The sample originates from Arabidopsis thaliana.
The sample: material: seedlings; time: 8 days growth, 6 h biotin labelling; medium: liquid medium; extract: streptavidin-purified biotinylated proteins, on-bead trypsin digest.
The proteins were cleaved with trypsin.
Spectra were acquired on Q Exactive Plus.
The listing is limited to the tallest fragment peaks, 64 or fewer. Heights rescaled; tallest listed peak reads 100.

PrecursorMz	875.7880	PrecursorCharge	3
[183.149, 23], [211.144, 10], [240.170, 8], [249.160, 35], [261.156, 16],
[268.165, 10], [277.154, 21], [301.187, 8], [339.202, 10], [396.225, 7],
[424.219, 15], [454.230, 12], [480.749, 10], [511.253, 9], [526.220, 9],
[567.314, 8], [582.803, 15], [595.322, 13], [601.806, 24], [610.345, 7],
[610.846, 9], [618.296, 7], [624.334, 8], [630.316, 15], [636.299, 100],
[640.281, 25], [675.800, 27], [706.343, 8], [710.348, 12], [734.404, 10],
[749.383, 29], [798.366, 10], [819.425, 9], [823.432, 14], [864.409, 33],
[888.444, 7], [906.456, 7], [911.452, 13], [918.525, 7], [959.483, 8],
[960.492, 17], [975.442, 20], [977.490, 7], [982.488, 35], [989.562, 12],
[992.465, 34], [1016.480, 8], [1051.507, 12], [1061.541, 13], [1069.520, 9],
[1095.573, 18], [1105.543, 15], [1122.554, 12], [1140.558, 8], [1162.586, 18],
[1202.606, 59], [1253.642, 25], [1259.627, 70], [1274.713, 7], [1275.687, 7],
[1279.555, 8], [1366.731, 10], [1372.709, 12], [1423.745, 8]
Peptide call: YIYDKDIAISAIGPIQDLPDYNK
Chance of being right: 99%
Modified residues: none
Molecular formula: C121H185N27O38
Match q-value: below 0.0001
Neutral mass: 2624.342 Da
Explained peaks: 261.156 is y(2)+; 424.219 is y(3)+; 636.299 is y(5)+; 749.383 is y(6)+; 864.409 is y(7)+; 992.465 is y(8)+; 1105.543 is y(9)+; 1202.606 is y(10)+; 601.806 is y(10)++; 1259.627 is y(11)+; 630.316 is y(11)++; 1372.709 is y(12)+; 277.154 is b(2)+; 798.366 is b(6)+; 911.452 is b(7)+; 982.488 is b(8)+; 1095.573 is b(9)+; 1253.642 is b(11)+; 1366.731 is b(12)+; 1423.745 is b(13)+; 975.442 is y(8)-NH3+; 582.803 is b(10)-H2O++; 249.160 is a(2)+; 183.149 is internal PI-CO; 211.144 is internal PI; 268.165 is internal IGP; 339.202 is internal PIQ; 396.225 is internal GPIQ; 454.230 is internal PIQD; 567.314 is internal PIQDL